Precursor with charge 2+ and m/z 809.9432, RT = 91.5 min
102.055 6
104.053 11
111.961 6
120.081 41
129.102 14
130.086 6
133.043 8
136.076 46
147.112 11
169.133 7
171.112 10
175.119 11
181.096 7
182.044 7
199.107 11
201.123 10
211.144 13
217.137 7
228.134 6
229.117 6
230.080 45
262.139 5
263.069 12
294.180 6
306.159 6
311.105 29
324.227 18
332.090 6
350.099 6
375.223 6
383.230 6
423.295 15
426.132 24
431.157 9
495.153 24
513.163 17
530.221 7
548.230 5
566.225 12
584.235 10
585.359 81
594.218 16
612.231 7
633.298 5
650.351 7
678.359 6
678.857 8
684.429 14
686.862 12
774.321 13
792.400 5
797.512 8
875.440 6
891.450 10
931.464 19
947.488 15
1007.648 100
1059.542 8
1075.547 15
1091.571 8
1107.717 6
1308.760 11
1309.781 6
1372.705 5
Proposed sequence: YM[Oxidation]DSVPIIVPLLDK
Posterior probability: 99%
Also possible: n/a
Modifications: oxidation on M2 | Calculated mass: 1617.8688 Da | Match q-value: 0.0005 | Source protein: Dynamin-type G domain-containing protein (AXG93_1633s1050, A0A176VUA7) | Position in protein: 497-510 | Measured neutral mass: 1617.872 Da
Annotation: 104.053 (immonium M), 129.102 (y1-H2O), 130.086 (y1-NH3), 136.076 (immonium Y), 147.112 (y1), 201.123 (int. LD-CO), 211.144 (int. PI), 229.117 (int. LD), 262.139 (y2), 263.069 (int. M[Oxidation]D), 311.105 (b2), 324.227 (int. PII), 332.090 (int. M[Oxidation]DS-H2O), 350.099 (int. M[Oxidation]DS), 375.223 (y3), 423.295 (int. VPII), 426.132 (b3), 495.153 (b4-H2O), 513.163 (b4), 548.230 (b5-CH4SO), 584.235 (a5), 585.359 (y5), 594.218 (b5-H2O), 612.231 (b5), 684.429 (y6), 797.512 (y7), 1007.648 (y9)

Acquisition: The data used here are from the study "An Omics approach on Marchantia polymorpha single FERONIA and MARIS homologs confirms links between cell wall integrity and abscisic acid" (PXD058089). The sample originates from Marchantia polymorpha. Conditions of this sample: run type: fraction series; material: thallus with rhizoids; pooled conditions: Tak-1, Tak-2, Mpfer-1, Mpmri-1; extract: strong cation exchange fractionation; fraction: SCX fraction 5. Proteolysis: trypsin. These are HCD spectra acquired on Q Exactive Plus.